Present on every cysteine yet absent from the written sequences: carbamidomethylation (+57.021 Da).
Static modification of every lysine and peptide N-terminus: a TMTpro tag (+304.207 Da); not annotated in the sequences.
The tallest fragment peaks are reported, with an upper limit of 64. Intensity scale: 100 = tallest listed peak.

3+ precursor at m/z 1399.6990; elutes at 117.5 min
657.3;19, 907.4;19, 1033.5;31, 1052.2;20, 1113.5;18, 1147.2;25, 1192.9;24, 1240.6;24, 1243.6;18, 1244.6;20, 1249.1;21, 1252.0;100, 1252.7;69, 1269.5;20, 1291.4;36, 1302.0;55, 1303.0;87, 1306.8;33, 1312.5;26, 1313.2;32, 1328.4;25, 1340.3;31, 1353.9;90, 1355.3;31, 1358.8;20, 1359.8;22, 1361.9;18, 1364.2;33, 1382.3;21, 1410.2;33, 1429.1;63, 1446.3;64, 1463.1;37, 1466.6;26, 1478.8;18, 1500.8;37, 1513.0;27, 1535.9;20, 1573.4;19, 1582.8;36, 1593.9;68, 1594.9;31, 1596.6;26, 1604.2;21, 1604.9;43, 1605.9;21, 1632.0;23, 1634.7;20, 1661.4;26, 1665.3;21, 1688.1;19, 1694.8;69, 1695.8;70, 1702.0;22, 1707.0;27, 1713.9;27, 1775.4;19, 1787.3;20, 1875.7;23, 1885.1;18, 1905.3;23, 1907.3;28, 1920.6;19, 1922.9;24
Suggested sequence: VDDEILGFISEATPLGGIQAASTESCN[Deamidated]QQLDLALCR (prob. 0.20) or VDDEILGFISEATPLGGIQAASTESCNQQLDLALCR isolated at M+1 (prob. 0.10) or VDDEILGFISEATPLGGIQAASTESCNQQ[Deamidated]LDLALCR (prob. 0.05) or VDDEILGFISEATPLGGIQAASTESCNQ[Deamidated]QLDLALCR (prob. 0.05)
Neutral mass: 4196.075 Da
Explained peaks, assuming the first:
y23^2	1252.0
y24^2	1303.0
b13 iso1	1695.8
b13	1694.8
b12	1593.9
y27^2	1446.3
y30^2	1604.9
b9	1306.8
y18^2	1033.5
b12 iso1	1594.9
y31^2	1661.4
y21^2	1147.2
b34-H2O^2	1922.9
b21-H2O^2	1192.9
b33^2	1875.7
b15	1905.3
y12	1478.8

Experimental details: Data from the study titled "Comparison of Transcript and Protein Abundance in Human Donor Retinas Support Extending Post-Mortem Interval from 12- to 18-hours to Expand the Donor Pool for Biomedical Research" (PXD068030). The origin of the sample is Homo sapiens. Recorded for this sample: material: retina (macular punch inferior to fovea); mixed in multiplex: post-mortem interval 12 h and 18 h, 7 donors; fraction: high pH fraction 28% acetonitrile. Enzyme: trypsin. MS instrument: Orbitrap Eclipse | fragmentation: CID. Fragment m/z values are accurate only to about 0.5.